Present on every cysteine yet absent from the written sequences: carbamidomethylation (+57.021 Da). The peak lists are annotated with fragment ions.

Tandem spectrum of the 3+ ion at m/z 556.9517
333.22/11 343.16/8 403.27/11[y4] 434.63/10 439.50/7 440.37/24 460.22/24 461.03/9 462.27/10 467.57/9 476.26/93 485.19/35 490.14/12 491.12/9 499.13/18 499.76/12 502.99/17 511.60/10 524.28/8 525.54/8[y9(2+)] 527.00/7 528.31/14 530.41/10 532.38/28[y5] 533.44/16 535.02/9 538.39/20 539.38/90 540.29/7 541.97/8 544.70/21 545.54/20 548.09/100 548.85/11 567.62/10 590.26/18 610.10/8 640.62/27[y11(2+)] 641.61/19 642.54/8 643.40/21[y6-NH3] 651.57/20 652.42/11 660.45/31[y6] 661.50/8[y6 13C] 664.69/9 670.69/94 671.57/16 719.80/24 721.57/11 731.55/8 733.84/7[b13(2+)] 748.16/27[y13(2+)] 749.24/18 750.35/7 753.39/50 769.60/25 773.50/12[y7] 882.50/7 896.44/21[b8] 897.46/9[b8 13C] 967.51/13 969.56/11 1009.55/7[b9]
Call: SSSKTEEFLQEAKGK - 99%
Modified residues: none
Molecular formula: C71H117N19O27
Calculated monoisotopic mass: 1667.8366 Da
Intensity explained: 17%

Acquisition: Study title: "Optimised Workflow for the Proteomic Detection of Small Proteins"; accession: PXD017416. Sampled organism(s): Bacillus subtilis subsp. subtilis str. 168. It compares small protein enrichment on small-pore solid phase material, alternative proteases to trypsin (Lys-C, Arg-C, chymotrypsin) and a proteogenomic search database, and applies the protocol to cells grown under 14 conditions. Protease used: trypsin. Note that fragmentation was by CID. Expect fragment mass errors of up to 0.5 m/z.